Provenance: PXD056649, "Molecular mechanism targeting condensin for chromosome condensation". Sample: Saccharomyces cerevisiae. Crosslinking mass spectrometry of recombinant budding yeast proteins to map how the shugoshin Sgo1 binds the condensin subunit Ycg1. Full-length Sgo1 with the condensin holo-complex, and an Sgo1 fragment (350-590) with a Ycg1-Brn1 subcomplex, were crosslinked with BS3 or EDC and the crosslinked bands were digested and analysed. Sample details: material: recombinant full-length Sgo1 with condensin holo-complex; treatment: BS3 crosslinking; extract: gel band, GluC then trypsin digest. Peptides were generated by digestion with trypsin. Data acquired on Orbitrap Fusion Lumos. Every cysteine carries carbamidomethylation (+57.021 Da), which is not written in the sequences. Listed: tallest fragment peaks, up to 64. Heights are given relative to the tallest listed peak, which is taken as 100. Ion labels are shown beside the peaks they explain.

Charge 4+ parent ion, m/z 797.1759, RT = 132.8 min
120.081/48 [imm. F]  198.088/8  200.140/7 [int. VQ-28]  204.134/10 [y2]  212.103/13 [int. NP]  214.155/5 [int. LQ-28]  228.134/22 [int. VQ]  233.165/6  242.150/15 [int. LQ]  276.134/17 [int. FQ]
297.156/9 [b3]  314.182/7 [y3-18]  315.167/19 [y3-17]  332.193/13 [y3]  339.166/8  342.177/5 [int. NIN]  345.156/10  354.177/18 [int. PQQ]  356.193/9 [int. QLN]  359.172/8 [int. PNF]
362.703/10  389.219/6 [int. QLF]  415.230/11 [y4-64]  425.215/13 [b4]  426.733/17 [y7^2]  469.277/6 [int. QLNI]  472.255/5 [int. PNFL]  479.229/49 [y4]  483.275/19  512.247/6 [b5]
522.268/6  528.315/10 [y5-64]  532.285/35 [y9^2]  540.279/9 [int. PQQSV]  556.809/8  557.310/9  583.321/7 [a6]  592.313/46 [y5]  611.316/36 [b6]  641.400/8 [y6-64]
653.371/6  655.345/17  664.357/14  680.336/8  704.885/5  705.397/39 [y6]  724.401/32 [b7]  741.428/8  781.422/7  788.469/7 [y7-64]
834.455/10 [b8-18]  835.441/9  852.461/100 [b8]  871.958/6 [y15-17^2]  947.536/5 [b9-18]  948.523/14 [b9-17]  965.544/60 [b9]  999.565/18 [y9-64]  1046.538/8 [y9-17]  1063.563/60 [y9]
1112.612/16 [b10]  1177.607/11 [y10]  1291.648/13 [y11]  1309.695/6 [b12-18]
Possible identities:
1. APQQSVLQLFQSVQLNINNPNFLIM[+15.9949]QGK (firm)
Modified residues: oxidation on M25; Calculated mass: 3184.6703 Da; Cleavages seen: 17 of 27; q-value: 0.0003; Protein: Structural maintenance of chromosomes protein 2 (SMC2, P38989); Protein's organism: Saccharomyces cerevisiae; Measured neutral mass: 3184.674 Da